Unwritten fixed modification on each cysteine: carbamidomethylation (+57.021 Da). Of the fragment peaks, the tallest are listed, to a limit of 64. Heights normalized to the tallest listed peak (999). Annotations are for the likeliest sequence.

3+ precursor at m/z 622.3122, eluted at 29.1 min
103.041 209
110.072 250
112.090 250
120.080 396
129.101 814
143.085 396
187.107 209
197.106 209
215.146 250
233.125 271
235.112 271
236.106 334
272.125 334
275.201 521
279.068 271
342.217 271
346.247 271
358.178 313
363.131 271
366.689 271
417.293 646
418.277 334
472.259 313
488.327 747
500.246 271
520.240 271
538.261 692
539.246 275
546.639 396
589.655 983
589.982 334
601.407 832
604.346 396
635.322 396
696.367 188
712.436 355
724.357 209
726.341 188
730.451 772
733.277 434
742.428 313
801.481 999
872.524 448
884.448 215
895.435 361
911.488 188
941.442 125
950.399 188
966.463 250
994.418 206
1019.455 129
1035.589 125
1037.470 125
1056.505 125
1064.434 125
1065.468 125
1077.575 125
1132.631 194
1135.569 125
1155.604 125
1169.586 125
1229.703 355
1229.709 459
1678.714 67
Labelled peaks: 272.125: int(AAE) | 342.217: int(AAAK) | 346.247: y3+ | 358.178: int(PPY) | 488.327: y5+ | 601.407: y6+ | 712.436: y7-H2O+ | 730.451: y7+ | 733.277: b8+ | 801.481: y8+ | 872.524: y9+ | 1035.589: y10+ | 1064.434: b11+ | 1132.631: y11+ | 1229.703: y12+
Likeliest peptide: [+42.0106]-M[+15.9949]SGSAGSPPYAAELAAAKK, probability 90%
Elemental formula: C80H129N21O28S | Monoisotopic mass: 1863.9037 Da | Share of listed intensity explained: 31% | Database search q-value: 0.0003

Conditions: Conditions of this sample: organism: Hordeum vulgare; strain: Golden Promise; material: embryo; extract: phosphopeptide enrichment (HAMMOC, titania). The peptides come from proteins digested with trypsin. Acquired on TripleTOF 5600.